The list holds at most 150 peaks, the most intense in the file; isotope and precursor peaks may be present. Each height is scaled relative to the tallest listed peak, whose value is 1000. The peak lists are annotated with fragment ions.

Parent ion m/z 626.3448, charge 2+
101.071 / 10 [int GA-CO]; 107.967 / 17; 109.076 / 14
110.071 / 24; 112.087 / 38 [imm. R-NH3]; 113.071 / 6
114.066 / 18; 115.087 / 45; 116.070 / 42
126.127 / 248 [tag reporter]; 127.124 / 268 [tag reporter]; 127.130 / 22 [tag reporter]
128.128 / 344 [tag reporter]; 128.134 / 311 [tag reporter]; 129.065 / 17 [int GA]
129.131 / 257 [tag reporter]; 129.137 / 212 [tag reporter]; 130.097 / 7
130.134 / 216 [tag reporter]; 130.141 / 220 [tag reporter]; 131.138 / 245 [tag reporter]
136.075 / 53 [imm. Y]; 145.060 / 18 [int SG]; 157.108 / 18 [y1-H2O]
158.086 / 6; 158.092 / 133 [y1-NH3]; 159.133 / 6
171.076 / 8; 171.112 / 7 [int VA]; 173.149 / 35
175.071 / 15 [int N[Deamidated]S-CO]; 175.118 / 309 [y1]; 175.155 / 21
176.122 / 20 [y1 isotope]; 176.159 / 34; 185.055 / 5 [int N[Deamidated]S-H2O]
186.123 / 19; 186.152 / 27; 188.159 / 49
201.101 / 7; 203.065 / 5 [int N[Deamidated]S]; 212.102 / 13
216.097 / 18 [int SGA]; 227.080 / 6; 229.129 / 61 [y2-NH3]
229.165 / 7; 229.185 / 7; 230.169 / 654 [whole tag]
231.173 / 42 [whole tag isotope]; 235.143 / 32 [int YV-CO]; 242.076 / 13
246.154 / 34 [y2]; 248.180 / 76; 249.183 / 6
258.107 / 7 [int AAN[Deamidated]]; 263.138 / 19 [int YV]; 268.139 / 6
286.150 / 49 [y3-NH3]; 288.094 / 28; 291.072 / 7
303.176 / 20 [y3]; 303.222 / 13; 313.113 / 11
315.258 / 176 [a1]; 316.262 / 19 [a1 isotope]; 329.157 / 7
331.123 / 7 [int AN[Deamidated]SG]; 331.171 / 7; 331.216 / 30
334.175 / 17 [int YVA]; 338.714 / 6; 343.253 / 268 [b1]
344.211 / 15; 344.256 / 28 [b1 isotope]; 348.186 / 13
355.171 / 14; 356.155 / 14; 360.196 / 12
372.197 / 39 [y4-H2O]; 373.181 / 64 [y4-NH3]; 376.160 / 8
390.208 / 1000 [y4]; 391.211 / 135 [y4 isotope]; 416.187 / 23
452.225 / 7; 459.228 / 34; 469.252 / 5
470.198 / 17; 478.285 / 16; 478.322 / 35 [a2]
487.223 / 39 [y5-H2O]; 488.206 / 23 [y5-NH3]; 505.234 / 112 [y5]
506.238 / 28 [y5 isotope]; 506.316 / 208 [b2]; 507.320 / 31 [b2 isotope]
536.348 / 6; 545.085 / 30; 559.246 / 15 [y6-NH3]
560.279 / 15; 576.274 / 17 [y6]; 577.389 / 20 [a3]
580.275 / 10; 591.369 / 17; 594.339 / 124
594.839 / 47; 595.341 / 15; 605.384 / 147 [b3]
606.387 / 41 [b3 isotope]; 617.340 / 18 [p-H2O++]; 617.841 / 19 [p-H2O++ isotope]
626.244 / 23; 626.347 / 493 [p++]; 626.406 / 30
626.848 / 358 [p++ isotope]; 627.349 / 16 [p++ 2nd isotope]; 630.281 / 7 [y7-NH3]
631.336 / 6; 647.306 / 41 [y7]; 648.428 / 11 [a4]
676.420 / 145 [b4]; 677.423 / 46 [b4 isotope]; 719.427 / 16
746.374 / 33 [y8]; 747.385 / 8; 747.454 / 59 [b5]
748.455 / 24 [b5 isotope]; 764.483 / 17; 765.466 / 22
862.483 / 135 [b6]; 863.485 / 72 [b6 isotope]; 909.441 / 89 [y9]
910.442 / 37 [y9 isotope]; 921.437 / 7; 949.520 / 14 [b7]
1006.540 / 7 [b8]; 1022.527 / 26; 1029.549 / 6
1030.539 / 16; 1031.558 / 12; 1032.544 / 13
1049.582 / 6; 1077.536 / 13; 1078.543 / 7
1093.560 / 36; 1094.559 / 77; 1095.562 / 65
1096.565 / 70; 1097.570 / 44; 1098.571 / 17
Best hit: [TMT6plex]-IYVAAN[Deamidated]SGAR
Est. probability: 99%
Mass error: -5.7 ppm; Intensity explained: 83%; Bond coverage: 9 of 9; Protein: Acetyl-CoA carboxylase 1 (Acaca, Q5SWU9); Position in protein: 1713-1722; Neutral mass: 1250.675 Da

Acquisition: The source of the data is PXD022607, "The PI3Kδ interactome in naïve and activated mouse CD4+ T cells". Material from Mus musculus was analysed. Experimental condition: material: CD4+ T cell blasts; extract: streptavidin affinity purification; mixed: p110δ-AviTag vs control pull-down, unstimulated vs TCR-stimulated. Digestion enzyme: trypsin. Measured on Q Exactive Plus (HCD).